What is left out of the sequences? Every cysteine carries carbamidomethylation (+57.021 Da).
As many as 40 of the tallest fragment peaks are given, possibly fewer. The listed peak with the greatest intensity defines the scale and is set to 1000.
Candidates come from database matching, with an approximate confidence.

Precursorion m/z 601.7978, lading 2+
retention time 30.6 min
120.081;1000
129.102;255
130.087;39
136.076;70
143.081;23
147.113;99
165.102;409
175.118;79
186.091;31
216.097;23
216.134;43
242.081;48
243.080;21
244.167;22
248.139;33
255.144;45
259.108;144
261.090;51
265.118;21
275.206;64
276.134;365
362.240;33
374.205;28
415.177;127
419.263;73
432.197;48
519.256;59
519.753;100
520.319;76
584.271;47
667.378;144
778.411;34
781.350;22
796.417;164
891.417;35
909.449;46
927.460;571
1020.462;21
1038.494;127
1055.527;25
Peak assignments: y1 +K (147.11); y2 +K (275.21); y3 +S (362.24); y4 +G (419.26); y6 +FT (667.38); y7 +E (796.42); y8 +M (927.46); y9 +Q (1055.53); b2 +FQ (276.13); y1-H2O (129.10); y1-NH3 (130.09); y7-H2O (778.41); y8-H2O (909.45); y9-NH3 (1038.49); y9-H2O^2 (519.26); y9-NH3^2 (519.75); b2-NH3 (259.11); a2 (248.14); int(SK) (216.13); int(ME-H2O) (243.08); int(ME) (261.09); int(TGSK) (374.21); immonium F (120.08)
Proposed sequence: FQMEFTGSKK
Estimated confidence: very strong, 99%
Calculated monoisotopic mass: 1201.5801 Da
Explained intensity: 75%
Backbone bonds with an ion: 8 of 9

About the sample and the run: Digestion: trypsin. Acquired on Q Exactive HF.